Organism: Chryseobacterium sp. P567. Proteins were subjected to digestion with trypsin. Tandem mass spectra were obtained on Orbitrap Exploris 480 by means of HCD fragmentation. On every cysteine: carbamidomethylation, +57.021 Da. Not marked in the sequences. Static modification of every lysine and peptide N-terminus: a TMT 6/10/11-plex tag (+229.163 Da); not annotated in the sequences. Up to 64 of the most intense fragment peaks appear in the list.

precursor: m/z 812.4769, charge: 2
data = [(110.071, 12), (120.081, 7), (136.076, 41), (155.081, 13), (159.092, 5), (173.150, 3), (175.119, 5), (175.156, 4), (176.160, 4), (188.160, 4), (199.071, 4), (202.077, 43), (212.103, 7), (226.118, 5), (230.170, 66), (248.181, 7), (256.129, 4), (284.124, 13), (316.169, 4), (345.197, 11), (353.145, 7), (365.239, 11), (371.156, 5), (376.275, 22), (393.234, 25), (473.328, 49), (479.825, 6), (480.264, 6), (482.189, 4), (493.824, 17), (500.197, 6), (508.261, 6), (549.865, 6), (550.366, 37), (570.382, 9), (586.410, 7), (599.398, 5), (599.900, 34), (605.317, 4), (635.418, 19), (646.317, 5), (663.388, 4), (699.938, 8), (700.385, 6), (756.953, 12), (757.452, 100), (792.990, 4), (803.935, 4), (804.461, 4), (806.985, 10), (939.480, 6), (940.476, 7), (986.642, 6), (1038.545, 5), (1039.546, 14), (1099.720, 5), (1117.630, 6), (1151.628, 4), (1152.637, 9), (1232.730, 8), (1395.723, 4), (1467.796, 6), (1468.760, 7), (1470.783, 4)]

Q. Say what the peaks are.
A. 376.28 y1; 473.33 y2; 586.41 y3; 393.23 b1; 939.48 b6; 1038.55 b7; 1151.63 b8; 365.24 a1; 646.32 int(PNYTAV); 136.08 imm. Y; 230.17 whole tag

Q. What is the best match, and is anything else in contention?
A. YPNYTAVIPK
Chance of being right: 98%
Runners-up: none